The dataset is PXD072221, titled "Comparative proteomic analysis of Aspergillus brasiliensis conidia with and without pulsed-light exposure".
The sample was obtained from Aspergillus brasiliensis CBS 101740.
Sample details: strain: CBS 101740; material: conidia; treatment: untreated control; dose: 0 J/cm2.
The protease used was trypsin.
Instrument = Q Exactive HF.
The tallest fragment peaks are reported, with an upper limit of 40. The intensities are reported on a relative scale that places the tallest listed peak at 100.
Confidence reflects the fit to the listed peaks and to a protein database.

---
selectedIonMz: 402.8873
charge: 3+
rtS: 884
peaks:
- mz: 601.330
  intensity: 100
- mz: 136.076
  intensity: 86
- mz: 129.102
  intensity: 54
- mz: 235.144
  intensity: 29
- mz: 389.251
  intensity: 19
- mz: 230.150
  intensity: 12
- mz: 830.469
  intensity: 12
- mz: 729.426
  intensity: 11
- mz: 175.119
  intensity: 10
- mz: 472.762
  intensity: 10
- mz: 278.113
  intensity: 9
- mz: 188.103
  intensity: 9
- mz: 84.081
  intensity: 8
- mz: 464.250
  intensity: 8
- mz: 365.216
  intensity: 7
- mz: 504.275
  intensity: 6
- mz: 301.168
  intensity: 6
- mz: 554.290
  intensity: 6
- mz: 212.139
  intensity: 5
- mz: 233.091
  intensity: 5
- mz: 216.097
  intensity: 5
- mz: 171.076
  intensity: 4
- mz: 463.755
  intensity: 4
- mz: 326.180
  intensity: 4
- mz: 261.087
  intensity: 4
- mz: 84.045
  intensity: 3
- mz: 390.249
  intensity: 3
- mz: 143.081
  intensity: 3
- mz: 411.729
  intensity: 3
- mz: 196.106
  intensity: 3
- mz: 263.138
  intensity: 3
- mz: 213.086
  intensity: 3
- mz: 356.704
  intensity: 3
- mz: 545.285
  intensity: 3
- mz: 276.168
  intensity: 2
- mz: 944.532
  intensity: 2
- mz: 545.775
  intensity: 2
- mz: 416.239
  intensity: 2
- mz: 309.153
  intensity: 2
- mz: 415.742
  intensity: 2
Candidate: VYNTKPDLTR, probability 0.99
Modifications: none
Elemental formula: C53H87N15O17
Calculated mass: 1205.6404 Da
Error: -0.3 ppm
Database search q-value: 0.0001
From protein: Peptidase M20 dimerisation domain-containing protein (ASPBRDRAFT_164186, A0A1L9U3D3)
Position in protein: 372-381
Organism: Aspergillus brasiliensis
Measured neutral mass: 1205.640 Da
Residues the ladder does not order: none
Fragment assignments:
imm K-NH3 84.081
imm Y 136.076
y(1) 175.119
int NT-CO 188.103
int TK-H2O 212.139
int PD 213.086
int NT 216.097
int TK 230.150
a(2) 235.144
b(2) 263.138
y(2) 276.168
int YN 278.113
y(5)++ 301.168
y(6)-NH3++ 356.704
y(6)++ 365.216
y(3) 389.251
y(7)++ 415.742
y(7)++ isotope 416.239
y(8)-H2O++ 463.755
y(8)-NH3++ 464.250
y(8)++ 472.762
y(4) 504.275
y(9)-H2O++ 545.285
y(9)-NH3++ 545.775
y(9)++ 554.290
y(5) 601.330
y(6) 729.426
y(7) 830.469
y(8) 944.532